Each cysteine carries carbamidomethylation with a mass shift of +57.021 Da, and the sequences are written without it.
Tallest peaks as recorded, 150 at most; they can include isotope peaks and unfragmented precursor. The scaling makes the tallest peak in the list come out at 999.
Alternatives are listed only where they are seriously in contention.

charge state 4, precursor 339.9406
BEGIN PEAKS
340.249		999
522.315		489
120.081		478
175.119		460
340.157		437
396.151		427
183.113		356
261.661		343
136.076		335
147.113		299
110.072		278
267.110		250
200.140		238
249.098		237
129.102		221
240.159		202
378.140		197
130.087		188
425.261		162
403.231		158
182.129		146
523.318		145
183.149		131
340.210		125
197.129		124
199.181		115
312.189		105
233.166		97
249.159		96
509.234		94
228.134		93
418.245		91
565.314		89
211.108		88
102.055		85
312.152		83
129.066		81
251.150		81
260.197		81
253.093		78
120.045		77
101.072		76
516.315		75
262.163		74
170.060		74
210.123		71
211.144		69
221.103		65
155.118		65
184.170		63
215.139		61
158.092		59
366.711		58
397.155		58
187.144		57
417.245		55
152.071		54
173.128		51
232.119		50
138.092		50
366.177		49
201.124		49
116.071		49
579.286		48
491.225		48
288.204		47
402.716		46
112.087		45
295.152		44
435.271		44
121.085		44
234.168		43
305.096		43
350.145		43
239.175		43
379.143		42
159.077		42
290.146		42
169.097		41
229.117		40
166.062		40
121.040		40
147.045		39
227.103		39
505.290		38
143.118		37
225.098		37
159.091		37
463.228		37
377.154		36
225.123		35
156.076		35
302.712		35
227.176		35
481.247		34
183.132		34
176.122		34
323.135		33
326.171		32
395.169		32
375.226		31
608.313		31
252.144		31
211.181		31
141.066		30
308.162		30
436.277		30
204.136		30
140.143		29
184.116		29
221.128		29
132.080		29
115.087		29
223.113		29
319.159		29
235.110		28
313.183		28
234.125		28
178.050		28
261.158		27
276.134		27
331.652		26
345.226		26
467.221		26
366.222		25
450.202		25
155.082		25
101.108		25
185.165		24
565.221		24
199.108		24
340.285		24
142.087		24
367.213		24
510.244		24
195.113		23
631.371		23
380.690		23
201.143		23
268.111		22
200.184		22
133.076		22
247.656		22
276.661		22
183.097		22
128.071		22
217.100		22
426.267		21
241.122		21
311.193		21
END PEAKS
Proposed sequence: EHEIVQVPLHR (0.99)
Modifications: none; Formula: C60H97N19O17; Calculated mass: 1355.7310 Da; Precursor mass error: +1.7 ppm; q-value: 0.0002; From protein: Calcineurin-interacting protein 2 (cnp-2, Q9U2D6); Residues: 362-372; Organism: Caenorhabditis elegans; Observed mass: 1355.733 Da; Order not shown by the fragments: E1-H2, L9-H10
Fragment matches:
| m/z | ion |
|---|---|
| 175.12 | y1 |
| 425.26 | y3 |
| 522.32 | y4 |
| 261.66 | y4++ |
| 311.19 | y5++ |
| 375.23 | y6++ |
| 267.11 | b2 |
| 396.15 | b3 |
| 509.23 | b4 |
| 608.31 | b5 |
| 158.09 | y1-NH3 |
| 295.15 | y2-NH3 |
| 505.29 | y4-NH3 |
| 366.71 | y6-NH3++ |
| 249.10 | b2-H2O |
| 378.14 | b3-H2O |
| 491.23 | b4-H2O |
| 102.06 | a1 |
| 101.07 | Q immonium |
| 110.07 | H immonium |
| 112.09 | R-NH3 immonium |
| 176.12 | y1 isotope |
| 262.16 | y4++ isotope |
| 268.11 | b2 isotope |
| 367.21 | y6-NH3++ isotope |
| 379.14 | b3-H2O isotope |
| 397.16 | b3 isotope |
| 426.27 | y3 isotope |
| 523.32 | y4 isotope |

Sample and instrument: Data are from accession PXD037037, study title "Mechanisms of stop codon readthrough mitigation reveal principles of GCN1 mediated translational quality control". The study covers Caenorhabditis elegans and Homo sapiens. Enzymatic digestion was performed using trypsin. Instrument and fragmentation method: Q Exactive HF, HCD.